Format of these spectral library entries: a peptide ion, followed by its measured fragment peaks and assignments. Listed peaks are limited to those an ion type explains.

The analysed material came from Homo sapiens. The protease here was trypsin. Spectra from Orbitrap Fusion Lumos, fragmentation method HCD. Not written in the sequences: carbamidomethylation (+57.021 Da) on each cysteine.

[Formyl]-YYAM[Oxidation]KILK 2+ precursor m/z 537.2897
129.102 245 y1-H2O
130.086 153 y1-NH3
136.076 999 imm(Y)
147.113 228 y1
164.071 29 a1
242.187 39 y2-H2O
260.197 136 y2
327.134 38 a2
328.228 36 y6-CH4SO++
347.176 36 int AM[Oxidation]K
355.130 139 b2
355.270 20 y3-H2O
360.229 32 y6++
373.281 57 y3
389.223 29 int M[Oxidation]KI
409.761 48 y7-CH4SO++
426.169 133 b3
441.755 23 y7++
460.262 41 int AM[Oxidation]KI
501.379 55 y4
505.292 69 precursor-CH4SO++
573.203 42 b4
584.417 106 y5-CH4SO
637.300 30 b5-CH4SO
648.411 67 y5
655.452 229 y6-CH4SO
719.450 164 y6
750.379 31 b6-CH4SO
796.370 22 b6-H2O
814.383 86 b6
Reliability: 0.90